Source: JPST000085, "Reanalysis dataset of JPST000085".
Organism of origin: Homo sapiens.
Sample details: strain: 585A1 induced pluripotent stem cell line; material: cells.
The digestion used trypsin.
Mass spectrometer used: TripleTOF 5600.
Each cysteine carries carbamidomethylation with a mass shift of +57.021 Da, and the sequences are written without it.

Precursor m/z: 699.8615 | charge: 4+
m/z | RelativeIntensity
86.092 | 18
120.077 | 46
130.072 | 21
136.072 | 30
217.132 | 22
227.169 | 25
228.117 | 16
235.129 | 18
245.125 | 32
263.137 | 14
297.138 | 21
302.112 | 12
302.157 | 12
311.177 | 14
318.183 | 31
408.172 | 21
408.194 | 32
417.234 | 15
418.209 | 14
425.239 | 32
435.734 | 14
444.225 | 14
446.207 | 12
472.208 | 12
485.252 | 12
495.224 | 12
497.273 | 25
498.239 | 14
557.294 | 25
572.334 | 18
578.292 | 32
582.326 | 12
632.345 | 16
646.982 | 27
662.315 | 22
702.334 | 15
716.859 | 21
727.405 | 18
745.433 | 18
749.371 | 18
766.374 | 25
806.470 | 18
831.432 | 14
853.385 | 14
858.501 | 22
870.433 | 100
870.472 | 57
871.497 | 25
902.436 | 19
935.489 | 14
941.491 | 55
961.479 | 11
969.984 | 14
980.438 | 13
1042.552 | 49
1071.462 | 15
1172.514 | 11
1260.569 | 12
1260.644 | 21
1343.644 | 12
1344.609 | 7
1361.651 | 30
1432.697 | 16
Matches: {"GIFVQSLIPFYVATSMTAPSNFLHR": "good, 90%"}
Elemental formula: C131H198N32O34S; Theoretical neutral mass: 2795.4469 Da; Precursor mass error: -10.7 ppm; Explained intensity: 38%; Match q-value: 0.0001; Protein's organism: Homo sapiens
Fragment matches:
* 318.18 = b3
* 408.19 = internal PFY
* 435.73 = y7(2+)
* 446.21 = internal PSNF
* 572.33 = y4
* 578.29 = y10-18(2+)
* 632.35 = b6
* 646.98 = y17(3+)
* 716.86 = y13(2+)
* 727.41 = b7-18
* 745.43 = b7
* 766.37 = y14(2+)
* 858.50 = b8
* 870.47 = y7
* 941.49 = y8
* 961.48 = y17-17(2+)
* 969.98 = y17(2+)
* 1042.55 = y9
* 1343.64 = y12-18
* 1361.65 = y12
* 1432.70 = y13